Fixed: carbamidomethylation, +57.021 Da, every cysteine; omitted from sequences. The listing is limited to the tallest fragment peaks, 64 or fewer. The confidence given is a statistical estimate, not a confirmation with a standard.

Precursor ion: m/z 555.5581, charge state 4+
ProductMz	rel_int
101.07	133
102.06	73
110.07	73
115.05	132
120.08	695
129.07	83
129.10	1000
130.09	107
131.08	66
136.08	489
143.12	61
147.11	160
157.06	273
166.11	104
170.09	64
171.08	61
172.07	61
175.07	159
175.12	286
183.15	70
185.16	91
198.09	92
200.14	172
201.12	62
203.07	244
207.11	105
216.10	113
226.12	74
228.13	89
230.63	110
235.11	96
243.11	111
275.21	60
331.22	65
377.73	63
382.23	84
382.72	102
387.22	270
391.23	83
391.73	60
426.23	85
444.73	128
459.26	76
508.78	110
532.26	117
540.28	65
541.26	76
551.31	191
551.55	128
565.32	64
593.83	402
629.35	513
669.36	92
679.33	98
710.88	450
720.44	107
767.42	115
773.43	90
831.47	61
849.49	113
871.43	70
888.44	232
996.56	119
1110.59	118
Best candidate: QSKVDKLYAGLKDLAEERR (99%)
Modifications: none | Chemical formula: C96H163N29O31 | Theoretical neutral mass: 2218.2070 Da | Error: -1.7 ppm | Matched intensity: 48% | Source protein: Spectrin beta chain, non-erythrocytic 1 (SPTBN1, Q01082) | Location: 1673-1691 | Observed mass: 2218.203 Da | Order not fixed by the main ion series: Q1-S2, K3-D5, L14-E16
Matched peaks: 175.12 (y1); 331.22 (y2); 166.11 (y2²⁺); 230.63 (y3²⁺); 773.43 (y6); 387.22 (y6²⁺); 444.73 (y7²⁺); 508.78 (y8²⁺); 565.32 (y9²⁺); 593.83 (y10²⁺); 629.35 (y11²⁺); 710.88 (y12²⁺); 767.42 (y13²⁺); 831.47 (y14²⁺); 216.10 (b2); 871.43 (y7-NH3); 198.09 (b2-H2O); 426.23 (b4-NH3); 540.28 (b5-H2O); 541.26 (b5-NH3); 669.36 (b6-NH3); 391.23 (b7-H2O²⁺); 391.73 (b7-NH3²⁺); 101.07 (a1); 551.31 (prec-NH3⁴⁺); 129.07 (internal AG); 207.11 (internal YA-CO); 235.11 (internal YA); 102.06 (immonium E); 136.08 (immonium Y); 551.55 (prec-NH3⁴⁺ 13C)

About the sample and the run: The biological material was derived from Homo sapiens. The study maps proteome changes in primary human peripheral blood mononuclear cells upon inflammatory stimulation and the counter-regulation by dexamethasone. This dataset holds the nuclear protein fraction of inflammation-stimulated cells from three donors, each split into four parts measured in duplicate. The sample: material: peripheral blood mononuclear cells; treatment: inflammatory stimulation; extract: nuclear proteins; method: Q Exactive LC-MS/MS. Proteins were cut into peptides with trypsin. Note that fragmentation was by HCD.